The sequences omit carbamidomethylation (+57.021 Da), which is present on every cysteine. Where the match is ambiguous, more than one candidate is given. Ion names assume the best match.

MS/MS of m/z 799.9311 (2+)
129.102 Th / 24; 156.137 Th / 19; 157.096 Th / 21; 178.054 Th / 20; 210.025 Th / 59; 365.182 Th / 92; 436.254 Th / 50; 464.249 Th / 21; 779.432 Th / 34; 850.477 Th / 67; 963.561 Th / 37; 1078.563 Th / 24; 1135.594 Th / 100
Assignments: VG-CO internal = 129.102; VG internal = 157.096; b4 = 365.182; a5 = 436.254; b5 = 464.249; y7 = 779.432; y8 = 850.477; y9 = 963.561
Call: [Gln->pyro-Glu]-QPVGVGDLASGLFLSR, probability 90%
Monoisotopic mass: 1597.8464 Da; Error: +0.8 ppm; Matched intensity: 61%; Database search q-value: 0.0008

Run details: The protease here was trypsin. Tandem mass spectra were obtained on Orbitrap Fusion. Note that fragments of known charge are reported as if singly charged.